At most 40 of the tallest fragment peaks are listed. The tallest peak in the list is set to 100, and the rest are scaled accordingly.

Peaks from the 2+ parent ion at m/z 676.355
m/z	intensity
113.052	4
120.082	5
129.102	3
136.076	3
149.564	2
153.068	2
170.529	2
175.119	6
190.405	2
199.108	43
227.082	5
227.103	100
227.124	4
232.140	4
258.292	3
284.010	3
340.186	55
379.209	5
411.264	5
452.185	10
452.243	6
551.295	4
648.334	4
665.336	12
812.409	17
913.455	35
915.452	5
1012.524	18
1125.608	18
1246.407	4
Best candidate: PELVTFNTAFGR [0.99]
Molecular formula: C62H94N16O18
Bonds covered: 9 of 11
Protein: Pantetheine hydrolase VNN2 (VNN2, O95498)
Position in protein: 194-205
Stretches of unproven order: P1-E2, T8-A9
Ions assigned:
| m/z | ion |
|---|---|
| 227.103 | b2 |
| 340.186 | b3 |
| 199.108 | a2 |
| 913.455 | y8 |
| 1012.524 | y9 |
| 1125.608 | y10 |
| 812.409 | y7 |
| 665.336 | y6 |
| 175.119 | y1 |
| 120.082 | F immonium |
| 379.209 | y3 |
| 232.140 | y2 |
| 551.295 | y5 |

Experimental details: Species sampled: Homo sapiens. enzyme=trypsin. The technique used to fragment the peptides was HCD.